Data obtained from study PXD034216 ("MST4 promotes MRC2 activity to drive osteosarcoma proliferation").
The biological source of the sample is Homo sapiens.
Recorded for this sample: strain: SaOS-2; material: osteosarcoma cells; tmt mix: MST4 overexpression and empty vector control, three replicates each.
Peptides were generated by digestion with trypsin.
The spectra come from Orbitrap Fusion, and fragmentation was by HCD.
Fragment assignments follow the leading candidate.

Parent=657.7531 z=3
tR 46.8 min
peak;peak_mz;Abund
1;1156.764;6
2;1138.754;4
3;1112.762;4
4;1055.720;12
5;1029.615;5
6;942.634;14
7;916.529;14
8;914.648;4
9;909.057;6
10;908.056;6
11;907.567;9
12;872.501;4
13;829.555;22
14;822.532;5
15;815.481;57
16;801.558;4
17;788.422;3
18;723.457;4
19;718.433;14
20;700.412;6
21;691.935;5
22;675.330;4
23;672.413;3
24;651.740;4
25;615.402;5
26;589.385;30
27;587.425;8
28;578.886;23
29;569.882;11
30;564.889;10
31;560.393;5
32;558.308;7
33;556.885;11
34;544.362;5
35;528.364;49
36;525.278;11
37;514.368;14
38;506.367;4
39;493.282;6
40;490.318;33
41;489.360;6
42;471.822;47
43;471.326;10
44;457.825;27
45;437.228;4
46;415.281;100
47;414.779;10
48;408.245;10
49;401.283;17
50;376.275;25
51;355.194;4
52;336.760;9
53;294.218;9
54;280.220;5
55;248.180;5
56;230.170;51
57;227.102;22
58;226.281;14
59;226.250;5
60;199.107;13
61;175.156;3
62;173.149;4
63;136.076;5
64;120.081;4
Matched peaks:
376.275	y(1)
490.318	y(2)
589.385	y(3)
718.433	y(4)
815.481	y(5)
408.245	y(5)++
916.529	y(6)
1029.615	y(7)
587.425	b(1)
294.218	b(1)++
829.555	b(3)
415.281	b(3)++
942.634	b(4)
471.822	b(4)++
1055.720	b(5)
528.364	b(5)++
1156.764	b(6)
578.886	b(6)++
691.935	b(8)++
700.412	y(4)-H2O
1138.754	b(6)-H2O
569.882	b(6)-H2O++
801.558	a(3)
914.648	a(4)
199.107	internal-TP
227.102	internal-PE
230.170	cleaved tag
Assignment: [TMT6plex]-K[TMT6plex]IEILTPEVNK[TMT6plex]
P(correct): 99%
Mods: a TMT 6/10/11-plex tag on the N-terminus, a TMT 6/10/11-plex tag on K1 and a TMT 6/10/11-plex tag on K11 | Chemical formula: C82[13C]12H162N17[15N]3O24 | Precursor mass error: -0.5 ppm | Explained intensity: 70% | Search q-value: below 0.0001 | Organism: Homo sapiens